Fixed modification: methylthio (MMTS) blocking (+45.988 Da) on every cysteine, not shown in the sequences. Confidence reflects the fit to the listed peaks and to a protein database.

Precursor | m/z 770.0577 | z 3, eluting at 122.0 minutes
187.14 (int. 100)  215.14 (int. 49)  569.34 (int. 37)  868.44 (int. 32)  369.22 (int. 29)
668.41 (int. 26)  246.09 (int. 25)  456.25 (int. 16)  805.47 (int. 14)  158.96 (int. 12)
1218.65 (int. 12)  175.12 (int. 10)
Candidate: TIMNIDATTEGENLHVLSPPR
Match confidence: probable, 90%
Alternative assignments: none in contention
Chemical formula: C98H162N28O34S; Precursor mass error: -0.7 ppm; Matched intensity: 97%; Bond coverage: 9 of 20; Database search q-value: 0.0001; Species: Saccharomyces cerevisiae; Measured neutral mass: 2307.151 Da; Residues whose order the peaks leave open: T1-I2, M3-I5, D6-E10, G11-L14
What each peak is:
187.14 (int. 100) [a2]  215.14 (int. 49) [b2]  569.34 (int. 37) [y5]  868.44 (int. 32) [y16^2]  369.22 (int. 29) [y3]
668.41 (int. 26) [y6]  246.09 (int. 25) [int MN]  456.25 (int. 16) [y4]  805.47 (int. 14) [y7]  158.96 (int. 12) [unassigned]
1218.65 (int. 12) [y11]  175.12 (int. 10) [y1]

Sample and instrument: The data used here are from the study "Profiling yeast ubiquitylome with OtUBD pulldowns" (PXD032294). organism=Saccharomyces cerevisiae. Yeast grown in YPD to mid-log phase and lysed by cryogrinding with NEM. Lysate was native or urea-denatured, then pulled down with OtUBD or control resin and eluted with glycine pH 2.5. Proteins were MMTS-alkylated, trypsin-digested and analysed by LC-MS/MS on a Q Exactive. Sample conditions: material: whole cell lysate, affinity pulldown eluate; medium: YPD; time: mid-exponential phase. The digestion used trypsin. Which instrument? Q Exactive.